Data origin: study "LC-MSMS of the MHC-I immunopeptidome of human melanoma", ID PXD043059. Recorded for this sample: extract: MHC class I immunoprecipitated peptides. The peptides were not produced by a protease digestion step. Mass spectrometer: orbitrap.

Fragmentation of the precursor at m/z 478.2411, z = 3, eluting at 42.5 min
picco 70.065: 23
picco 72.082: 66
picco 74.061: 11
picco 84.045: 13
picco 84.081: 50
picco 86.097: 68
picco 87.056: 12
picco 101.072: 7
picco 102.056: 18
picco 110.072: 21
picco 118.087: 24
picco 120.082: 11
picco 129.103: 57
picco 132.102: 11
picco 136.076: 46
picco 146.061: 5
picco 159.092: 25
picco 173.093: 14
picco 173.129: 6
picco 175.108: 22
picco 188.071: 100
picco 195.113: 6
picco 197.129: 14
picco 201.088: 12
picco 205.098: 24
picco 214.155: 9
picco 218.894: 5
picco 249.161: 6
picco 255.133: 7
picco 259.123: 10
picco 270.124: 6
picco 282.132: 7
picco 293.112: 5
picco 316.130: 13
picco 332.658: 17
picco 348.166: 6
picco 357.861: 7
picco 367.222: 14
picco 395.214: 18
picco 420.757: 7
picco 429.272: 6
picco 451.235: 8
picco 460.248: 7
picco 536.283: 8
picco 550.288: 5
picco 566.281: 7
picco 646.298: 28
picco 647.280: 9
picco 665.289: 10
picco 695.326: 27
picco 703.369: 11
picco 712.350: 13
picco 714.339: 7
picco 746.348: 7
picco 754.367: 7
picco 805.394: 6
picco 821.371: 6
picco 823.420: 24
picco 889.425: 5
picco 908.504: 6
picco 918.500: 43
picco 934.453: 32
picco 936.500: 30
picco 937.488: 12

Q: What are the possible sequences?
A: RTHNGEKLYEW, probability 0.90

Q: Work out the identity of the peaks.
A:
- immonium L/I, 86.097
- immonium K-NH3, 84.081
- immonium Y, 136.076
- b8-H2O, 918.500
- b8, 936.500
- b6, 695.326
- immonium W, 159.092
- y1, 205.098
- b7, 823.420
- immonium H, 110.072
- b3, 395.214
- immonium E, 102.056
- a3, 367.222
- y2-H2O, 316.130
- immonium E-H2O, 84.045
- immonium N, 87.056
- immonium T, 74.061
- b4^2, 255.133
- b5, 566.281
- a8, 908.504
- b6^2, 348.166
- b9^2, 550.288

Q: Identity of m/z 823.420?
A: It is b7 at m/z 823.420: the first 7 residues (RTHNGEK), charge 1+.